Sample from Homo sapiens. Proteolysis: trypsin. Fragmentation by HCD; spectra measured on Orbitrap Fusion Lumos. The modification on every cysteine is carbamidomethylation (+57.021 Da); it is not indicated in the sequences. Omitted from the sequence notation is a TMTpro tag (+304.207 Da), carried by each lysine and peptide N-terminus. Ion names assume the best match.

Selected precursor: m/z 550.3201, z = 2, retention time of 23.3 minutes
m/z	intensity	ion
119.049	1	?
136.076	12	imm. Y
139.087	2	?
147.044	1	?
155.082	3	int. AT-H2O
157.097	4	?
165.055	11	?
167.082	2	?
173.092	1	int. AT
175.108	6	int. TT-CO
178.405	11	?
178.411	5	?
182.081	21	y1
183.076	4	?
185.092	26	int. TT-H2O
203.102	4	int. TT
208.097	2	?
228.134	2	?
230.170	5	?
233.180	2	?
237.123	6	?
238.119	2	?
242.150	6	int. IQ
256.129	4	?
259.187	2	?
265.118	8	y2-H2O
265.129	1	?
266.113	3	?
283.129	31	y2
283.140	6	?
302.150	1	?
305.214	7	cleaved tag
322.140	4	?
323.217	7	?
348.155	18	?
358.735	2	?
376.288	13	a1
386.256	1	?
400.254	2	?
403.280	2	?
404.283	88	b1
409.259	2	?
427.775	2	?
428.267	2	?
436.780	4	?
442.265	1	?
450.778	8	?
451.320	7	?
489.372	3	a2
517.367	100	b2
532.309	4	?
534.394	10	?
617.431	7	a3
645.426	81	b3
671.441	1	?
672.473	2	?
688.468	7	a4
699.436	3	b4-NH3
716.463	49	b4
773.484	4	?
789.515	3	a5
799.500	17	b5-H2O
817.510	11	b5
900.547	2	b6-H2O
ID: VIQATTY
Confidence in the match: almost certain
Molecular formula: C44[13C]7H83N9[15N]2O15
Explained intensity: 76%
Backbone bonds with an ion: 6 of 6
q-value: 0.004
Taxon: Homo sapiens
Termini: one end was not made by the enzyme
Stretches of unproven order: none